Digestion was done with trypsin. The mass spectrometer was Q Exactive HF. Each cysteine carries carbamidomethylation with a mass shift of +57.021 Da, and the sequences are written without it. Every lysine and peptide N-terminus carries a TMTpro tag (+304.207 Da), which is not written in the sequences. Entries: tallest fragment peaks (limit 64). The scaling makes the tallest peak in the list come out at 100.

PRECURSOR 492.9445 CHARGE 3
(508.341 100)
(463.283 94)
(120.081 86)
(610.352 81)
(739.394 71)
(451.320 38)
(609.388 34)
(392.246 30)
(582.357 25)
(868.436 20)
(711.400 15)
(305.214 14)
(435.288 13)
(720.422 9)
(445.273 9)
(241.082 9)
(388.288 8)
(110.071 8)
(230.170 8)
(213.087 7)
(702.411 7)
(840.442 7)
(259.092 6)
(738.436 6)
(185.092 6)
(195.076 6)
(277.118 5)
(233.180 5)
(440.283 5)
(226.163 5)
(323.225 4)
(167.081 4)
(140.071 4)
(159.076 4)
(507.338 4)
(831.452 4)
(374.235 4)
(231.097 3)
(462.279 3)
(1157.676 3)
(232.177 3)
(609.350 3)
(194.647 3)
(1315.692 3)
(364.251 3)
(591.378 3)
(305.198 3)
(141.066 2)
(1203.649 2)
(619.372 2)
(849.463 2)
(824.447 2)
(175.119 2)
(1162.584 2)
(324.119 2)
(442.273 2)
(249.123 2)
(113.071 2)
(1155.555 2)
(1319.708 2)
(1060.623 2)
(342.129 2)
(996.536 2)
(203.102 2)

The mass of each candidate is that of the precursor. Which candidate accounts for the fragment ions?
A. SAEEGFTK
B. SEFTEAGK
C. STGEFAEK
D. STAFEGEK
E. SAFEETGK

Candidate E: SAFEETGK. Matched b and y ions: 4 for A, 4 for B, 3 for C, 5 for D and 11 for E.

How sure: confident
Fragment ions: imm. F = 120.081, int. TG-H2O = 141.066, int. TG = 159.076, int. ET-CO = 203.102, int. ET-H2O = 213.087, y1 2+ = 226.163, int. ET = 231.097, int. EE-H2O = 241.082, int. FE-CO = 249.123, int. EE = 259.092, int. FE = 277.118, y3 2+ = 305.198, whole tag = 305.214, a1 = 364.251, b1 = 392.246, a2 = 435.288, b2-H2O = 445.273, y1 = 451.320, b2 = 463.283, y2 = 508.341, a3 = 582.357, y3-H2O = 591.378, y3 = 609.388, b3 = 610.352, a4 = 711.400, y4-H2O = 720.422, y4 = 738.436, b4 = 739.394, a5 = 840.442, y5-H2O = 849.463, b5 = 868.436, y6-H2O = 996.536